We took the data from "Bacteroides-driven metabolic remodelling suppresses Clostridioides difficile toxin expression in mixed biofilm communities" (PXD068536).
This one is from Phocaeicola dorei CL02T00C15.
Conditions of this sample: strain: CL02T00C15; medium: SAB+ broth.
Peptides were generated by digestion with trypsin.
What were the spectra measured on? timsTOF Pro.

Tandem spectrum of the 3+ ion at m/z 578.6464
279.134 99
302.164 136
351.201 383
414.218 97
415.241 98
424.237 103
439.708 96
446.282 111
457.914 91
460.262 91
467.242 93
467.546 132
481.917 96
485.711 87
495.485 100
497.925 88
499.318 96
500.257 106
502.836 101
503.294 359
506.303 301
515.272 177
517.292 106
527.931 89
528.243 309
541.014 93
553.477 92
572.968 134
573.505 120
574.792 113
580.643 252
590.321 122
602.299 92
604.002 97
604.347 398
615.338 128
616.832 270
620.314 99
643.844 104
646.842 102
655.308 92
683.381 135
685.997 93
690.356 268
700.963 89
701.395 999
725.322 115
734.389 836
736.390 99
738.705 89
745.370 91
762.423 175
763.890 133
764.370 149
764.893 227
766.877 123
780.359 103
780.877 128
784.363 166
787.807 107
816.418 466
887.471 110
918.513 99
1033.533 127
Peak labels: 503.294: y5, 604.347: y6 +T, 701.395: y7 +P, 351.201: y7++, 816.418: y8 +D, 887.471: y9 +A, 506.303: b4, 734.389: b6 +PM, 424.237: b7++ +L, 918.513: b8 +A, 1033.533: b9 +D, 683.381: y7-H2O, 415.241: b7-H2O++, 572.968: precursor-NH3+++
Matches:
#1 KITYPMLADPTGALSR, probability 90%
Share of listed intensity explained: 42%; Cleavages seen: 7 of 15; Source protein: Alkyl hydroperoxide reductase C (ahpC, A0A5C6KXB7); Residues: 92-107; Neutral mass: 1732.917 Da; Residues the ladder does not order: K1-Y4, P5-M6, G12-R16